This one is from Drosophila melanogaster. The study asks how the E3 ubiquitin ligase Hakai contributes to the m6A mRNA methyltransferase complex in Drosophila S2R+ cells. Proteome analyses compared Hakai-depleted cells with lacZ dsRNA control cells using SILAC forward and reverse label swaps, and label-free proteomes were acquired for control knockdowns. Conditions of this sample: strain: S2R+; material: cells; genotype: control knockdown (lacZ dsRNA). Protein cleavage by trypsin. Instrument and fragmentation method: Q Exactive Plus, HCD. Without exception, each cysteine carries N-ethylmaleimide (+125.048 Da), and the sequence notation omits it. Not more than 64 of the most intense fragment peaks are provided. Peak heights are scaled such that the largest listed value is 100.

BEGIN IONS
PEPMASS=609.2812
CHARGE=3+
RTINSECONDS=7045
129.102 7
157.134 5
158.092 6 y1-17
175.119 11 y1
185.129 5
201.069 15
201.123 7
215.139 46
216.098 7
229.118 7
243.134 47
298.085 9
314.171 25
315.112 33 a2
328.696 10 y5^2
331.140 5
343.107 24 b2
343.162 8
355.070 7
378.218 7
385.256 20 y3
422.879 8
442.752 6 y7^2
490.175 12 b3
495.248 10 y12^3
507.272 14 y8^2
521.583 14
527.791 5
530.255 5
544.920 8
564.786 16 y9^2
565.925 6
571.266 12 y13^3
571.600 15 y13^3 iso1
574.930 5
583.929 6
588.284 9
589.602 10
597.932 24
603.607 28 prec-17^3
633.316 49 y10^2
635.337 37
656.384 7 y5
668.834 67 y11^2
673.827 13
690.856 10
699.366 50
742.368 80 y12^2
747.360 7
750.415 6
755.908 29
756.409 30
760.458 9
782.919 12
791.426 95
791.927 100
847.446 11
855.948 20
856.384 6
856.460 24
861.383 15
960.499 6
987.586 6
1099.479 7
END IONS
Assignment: NCFAHDEIDRDLPR
Reliability: 0.99
Modified residues: only the fixed ones | Formula: C77H116N24O26S | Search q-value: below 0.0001 | From protein: GH16847p (Tbc1d8-9, Q9VP46) | Precursor neutral mass: 1824.822 Da | Order not shown by the fragments: I8-D9, R10-D11, L12-P13